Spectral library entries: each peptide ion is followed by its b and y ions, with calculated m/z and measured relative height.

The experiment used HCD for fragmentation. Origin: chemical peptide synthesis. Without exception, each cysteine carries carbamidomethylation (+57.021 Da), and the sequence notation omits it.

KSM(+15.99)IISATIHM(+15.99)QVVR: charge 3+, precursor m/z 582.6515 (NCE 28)
175.119 999 y1
216.134 333 b2
274.187 111 y2
373.256 222 y3
393.208 888 y6^2
476.254 111 b4
501.314 222 y4
549.802 444 b10^2
579.308 666 y10^2
589.338 222 b5
635.850 444 y11^2
648.350 777 y5
687.349 222 b12^2
692.392 444 y12^2
736.884 222 b13^2
765.910 111 y13^2
785.409 777 y6
786.418 333 b14^2
809.426 888 y14^2
848.455 333 b8
898.493 222 y7
961.539 333 b9
999.540 222 y8
1070.578 111 y9

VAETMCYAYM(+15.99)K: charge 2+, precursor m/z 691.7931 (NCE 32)
147.113 290 y1
171.113 999 b2
294.148 290 y2
300.155 170 b3
401.203 90 b4
426.175 50 y6^2
457.212 340 y3
491.695 40 y7^2
528.249 280 y4
532.244 30 b5
542.219 30 y8^2
606.740 20 y9^2
851.343 400 y6
855.338 20 b7
982.383 280 y7
1083.431 320 y8
1212.473 210 y9
1283.510 120 y10

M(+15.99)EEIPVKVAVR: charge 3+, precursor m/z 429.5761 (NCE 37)
175.119 350 y1
274.187 90 y2
277.085 100 b2
286.698 70 y5^2
336.232 30 y6^2
345.224 599 y3
384.758 350 y7^2
406.128 150 b3
441.300 20 y8^2
444.293 999 y4
519.212 40 b4
572.388 769 y5
671.456 210 y6
768.509 370 y7
881.593 10 y8

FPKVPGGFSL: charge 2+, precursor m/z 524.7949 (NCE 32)
132.102 460 y1
219.134 999 y2
245.128 110 b2
342.197 60 b7^2
366.202 60 y3
373.223 160 b3
415.732 100 b8^2
451.261 200 y9^2
459.248 120 b9^2
472.292 490 b4
577.298 450 y6
626.366 30 b6
676.366 70 y7
683.388 529 b7
804.461 140 y8
830.456 559 b8
901.514 150 y9
917.488 180 b9

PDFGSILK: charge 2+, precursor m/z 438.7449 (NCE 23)
147.113 220 y1
213.087 559 b2
260.197 100 y2
360.155 80 b3
417.177 20 b4
460.313 20 y4
504.209 50 b5
517.334 250 y5
617.293 110 b6
664.403 919 y6
730.377 80 b7
779.430 999 y7

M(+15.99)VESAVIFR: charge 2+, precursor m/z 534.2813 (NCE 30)
175.119 60 y1
247.111 280 b2
322.187 90 y2
376.154 190 b3
435.271 150 y3
463.186 20 b4
534.340 190 y4
605.377 140 y5
692.409 539 y6
821.452 999 y7
920.520 110 y8

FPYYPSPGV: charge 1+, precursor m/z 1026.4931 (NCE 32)
245.128 180 b2
272.160 999 y3
359.193 120 y4
408.192 320 b3
456.245 340 y5
571.255 260 b4
619.309 170 y6
668.308 30 b5
755.340 90 b6
879.425 30 y8

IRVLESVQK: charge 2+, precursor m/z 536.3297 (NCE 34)
147.113 599 y1
270.192 80 b2
275.171 210 y2
306.197 40 b5^2
349.713 80 b6^2
369.261 30 b3
374.240 40 y3
461.272 100 y4
479.788 30 y8^2
482.345 100 b4
590.314 40 y5
611.388 400 b5
698.420 999 b6
703.398 40 y6
797.488 999 b7
802.467 70 y7
925.547 559 b8

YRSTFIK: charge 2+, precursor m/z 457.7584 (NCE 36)
147.113 490 y1
260.197 90 y2
320.172 80 b2
407.204 40 b3
508.251 440 b4
595.345 20 y5
655.320 999 b5
768.404 110 b6

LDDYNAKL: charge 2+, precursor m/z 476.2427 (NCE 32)
132.102 240 y1
229.118 410 b2
260.197 490 y2
331.234 160 y3
344.145 160 b3
445.277 170 y4
723.367 519 y6
820.384 70 b7
838.394 999 y7

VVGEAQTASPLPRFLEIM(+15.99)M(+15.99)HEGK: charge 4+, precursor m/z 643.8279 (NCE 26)
147.113 30 y1
199.144 878 b2
204.134 61 y2
256.166 121 b3
333.177 40 y3
382.657 20 y6^2
385.208 151 b4
439.199 50 y7^2
456.245 71 b5
560.262 20 y9^2
577.297 293 y14^3
584.304 61 b6
606.308 202 y15^3
617.271 40 y5
629.987 61 y16^3
663.669 192 y17^3
685.352 71 b7
706.355 172 y18^3
730.034 212 y19^3
747.378 20 b20^3
756.389 40 b8
760.373 232 y12^2
764.307 61 y6
773.049 50 y20^3
792.056 696 y21^3
809.400 20 b22^3
816.915 61 y13^2
825.079 141 y22^3
843.421 30 b9
865.442 999 y14^2
908.958 969 y15^2
944.476 726 y16^2
995.000 969 y17^2
1006.433 20 y8
1059.030 121 y18^2
1094.548 81 y19^2

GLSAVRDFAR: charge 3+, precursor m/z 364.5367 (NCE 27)
171.113 50 b2
175.119 50 y1
382.214 50 y6^2
393.224 60 y3
417.733 80 y7^2
461.249 999 y8^2
508.251 20 y4

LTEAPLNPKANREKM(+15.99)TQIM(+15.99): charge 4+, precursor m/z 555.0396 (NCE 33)
166.053 589 y1
215.139 400 b2
279.137 180 y2
344.182 20 b3
407.196 10 y3
415.219 10 b4
478.928 30 b13^3
493.587 10 y12^3
508.244 10 y4
512.271 10 b5
531.601 50 y13^3
569.296 30 y14^3
570.638 30 b15^3
575.317 20 b11^2
601.647 999 y15^3
604.321 140 b16^3
625.326 480 y16^3
627.302 40 y10^2
647.007 20 b17^3
668.340 160 y17^3
691.350 40 y11^2
702.022 100 y18^3
717.889 50 b13^2
739.876 390 y12^2
796.898 190 y13^2
853.440 110 y14^2
855.454 80 b15^2
901.966 440 y15^2
905.978 80 b16^2
937.485 140 y16^2
970.007 40 b17^2

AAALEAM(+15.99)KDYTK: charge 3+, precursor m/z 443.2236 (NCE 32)
143.081 999 b2
147.113 829 y1
214.119 150 b3
248.160 280 y2
401.194 70 y6^2
411.224 360 y3
436.713 180 y7^2
501.234 320 y8^2
526.251 370 y4
557.776 340 y9^2
593.295 320 y10^2
628.813 110 y11^2
654.346 330 y5
801.381 210 y6
872.418 450 y7
1001.461 380 y8
1114.545 40 y9